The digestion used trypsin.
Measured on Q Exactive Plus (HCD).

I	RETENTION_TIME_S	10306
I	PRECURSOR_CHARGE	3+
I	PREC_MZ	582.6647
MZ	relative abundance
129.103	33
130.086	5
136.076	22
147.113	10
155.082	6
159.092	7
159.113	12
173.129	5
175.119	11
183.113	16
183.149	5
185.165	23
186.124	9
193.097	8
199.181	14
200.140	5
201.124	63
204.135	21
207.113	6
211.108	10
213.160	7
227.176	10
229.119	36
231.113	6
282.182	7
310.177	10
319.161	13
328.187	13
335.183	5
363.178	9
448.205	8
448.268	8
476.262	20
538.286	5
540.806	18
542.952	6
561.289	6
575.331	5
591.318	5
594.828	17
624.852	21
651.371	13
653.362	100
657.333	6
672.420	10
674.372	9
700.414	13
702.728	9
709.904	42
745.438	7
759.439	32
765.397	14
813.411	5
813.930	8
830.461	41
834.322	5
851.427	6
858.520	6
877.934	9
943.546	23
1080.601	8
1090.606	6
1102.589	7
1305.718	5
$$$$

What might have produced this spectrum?
EVVIGPAHIGVLLEDGK
Certainty: 0.99

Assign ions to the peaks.
129.103 y1-H2O | 130.086 y1-NH3 | 147.113 y1 | 155.082 GP internal | 185.165 VI-CO internal | 186.124 y2-H2O | 199.181 LL-CO internal | 201.124 a2 | 204.135 y2 | 211.108 b2-H2O | 213.160 VI internal | 227.176 LL internal | 229.119 b2 | 310.177 b3-H2O | 319.161 y3 | 328.187 b3 | 363.178 GPAH internal | 448.205 y4 | 476.262 PAHIG internal | 540.806 y10++ | 561.289 y5 | 575.331 PAHIGV internal | 624.852 y12++ | 653.362 y13++ | 674.372 y6 | 709.904 y14++ | 759.439 y15++ | 830.461 y8 | 943.546 y9 | 1080.601 y10 | 1305.718 y13

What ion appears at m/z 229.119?
m/z 229.119 = b2; the first 2 residues (EV), charge 1+.